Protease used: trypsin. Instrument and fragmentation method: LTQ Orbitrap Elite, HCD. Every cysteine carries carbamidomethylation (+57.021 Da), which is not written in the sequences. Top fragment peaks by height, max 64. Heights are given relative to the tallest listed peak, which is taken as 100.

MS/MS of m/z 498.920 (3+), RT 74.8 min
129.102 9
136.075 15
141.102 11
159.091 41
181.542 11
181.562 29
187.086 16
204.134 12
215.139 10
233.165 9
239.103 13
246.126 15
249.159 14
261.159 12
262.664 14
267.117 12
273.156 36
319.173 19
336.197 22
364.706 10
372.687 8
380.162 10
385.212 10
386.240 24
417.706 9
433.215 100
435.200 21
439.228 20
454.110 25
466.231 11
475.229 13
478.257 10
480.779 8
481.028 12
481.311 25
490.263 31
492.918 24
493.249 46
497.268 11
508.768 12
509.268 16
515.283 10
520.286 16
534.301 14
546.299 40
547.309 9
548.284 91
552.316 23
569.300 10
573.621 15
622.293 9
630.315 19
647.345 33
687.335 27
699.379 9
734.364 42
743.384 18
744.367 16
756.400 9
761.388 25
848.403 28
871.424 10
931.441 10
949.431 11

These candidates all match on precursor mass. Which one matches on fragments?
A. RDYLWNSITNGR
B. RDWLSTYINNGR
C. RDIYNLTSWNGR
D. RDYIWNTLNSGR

Option D: RDYIWNTLNSGR.

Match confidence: almost certain
Identified fragments: imm. Y = 136.075, imm. W = 159.091, internal TL = 215.139, y3+ = 319.173, y7-NH3++ = 372.687, y4+ = 433.215, b3+ = 435.200, b7-H2O++ = 466.231, b7++ = 475.229, precursor-H2O+++ = 492.918, precursor-NH3+++ = 493.249, a4+ = 520.286, y5+ = 546.299, b4+ = 548.284, y6-NH3+ = 630.315, y6+ = 647.345, b5+ = 734.364, y7-H2O+ = 743.384, y7-NH3+ = 744.367, y7+ = 761.388, b6+ = 848.403, b7-H2O+ = 931.441